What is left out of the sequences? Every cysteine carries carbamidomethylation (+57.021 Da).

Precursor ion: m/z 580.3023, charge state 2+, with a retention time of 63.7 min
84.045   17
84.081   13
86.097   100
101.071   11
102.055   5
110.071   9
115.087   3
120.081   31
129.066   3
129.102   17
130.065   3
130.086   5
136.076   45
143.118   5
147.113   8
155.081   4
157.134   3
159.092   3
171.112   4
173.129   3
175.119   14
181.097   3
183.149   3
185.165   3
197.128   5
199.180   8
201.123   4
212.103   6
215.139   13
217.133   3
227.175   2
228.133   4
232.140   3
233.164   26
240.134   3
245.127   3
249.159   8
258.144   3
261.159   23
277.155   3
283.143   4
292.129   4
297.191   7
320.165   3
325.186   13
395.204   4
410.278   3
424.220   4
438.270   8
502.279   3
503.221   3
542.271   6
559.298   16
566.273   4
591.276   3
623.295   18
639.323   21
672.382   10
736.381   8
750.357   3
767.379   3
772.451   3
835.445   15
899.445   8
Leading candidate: LFYLGPM(ox)FR
Conf.: 0.99
PTMs: oxidation on M7
Monoisotopic mass: 1158.5896 Da
Mass error: +0.4 ppm
Bond coverage: 5 of 8
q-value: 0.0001
Precursor neutral mass: 1158.590 Da
Fragment assignments:
84.045   17 = unassigned
84.081   13 = unassigned
86.097   100 = L/I immonium
101.071   11 = unassigned
102.055   5 = unassigned
110.071   9 = unassigned
115.087   3 = unassigned
120.081   31 = F immonium
129.066   3 = unassigned
129.102   17 = unassigned
130.065   3 = unassigned
130.086   5 = unassigned
136.076   45 = Y immonium
143.118   5 = int LG-CO
147.113   8 = unassigned
155.081   4 = int GP
157.134   3 = unassigned
159.092   3 = unassigned
171.112   4 = int LG
173.129   3 = unassigned
175.119   14 = y1
181.097   3 = unassigned
183.149   3 = unassigned
185.165   3 = unassigned
197.128   5 = unassigned
199.180   8 = unassigned
201.123   4 = unassigned
212.103   6 = unassigned
215.139   13 = unassigned
217.133   3 = unassigned
227.175   2 = unassigned
228.133   4 = unassigned
232.140   3 = unassigned
233.164   26 = a2
240.134   3 = unassigned
245.127   3 = unassigned
249.159   8 = int YL-CO
258.144   3 = unassigned
261.159   23 = b2
277.155   3 = int YL
283.143   4 = unassigned
292.129   4 = unassigned
297.191   7 = unassigned
320.165   3 = unassigned
325.186   13 = unassigned
395.204   4 = unassigned
410.278   3 = unassigned
424.220   4 = b3
438.270   8 = unassigned
502.279   3 = y4-CH4SO
503.221   3 = unassigned
542.271   6 = unassigned
559.298   16 = y5-CH4SO
566.273   4 = y4
591.276   3 = unassigned
623.295   18 = y5
639.323   21 = unassigned
672.382   10 = y6-CH4SO
736.381   8 = y6
750.357   3 = unassigned
767.379   3 = unassigned
772.451   3 = unassigned
835.445   15 = y7-CH4SO
899.445   8 = y7

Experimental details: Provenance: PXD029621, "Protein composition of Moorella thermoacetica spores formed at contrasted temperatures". The sample is from Moorella thermoacetica ATCC 39073. Spores lysed by bead beating, proteins given a short SDS-PAGE migration and in-gel trypsin digestion; nanoLC C18 75-min gradient on a Q Exactive Plus, data-dependent HCD, label-free spectral counting. Sample conditions: strain: ATCC 39073; material: spores; treatment: sporulation at 55 °C; medium: meat liver agar; extract: total spore protein extract. The digestion used trypsin. MS instrument: Exactive Plus | fragmentation: HCD.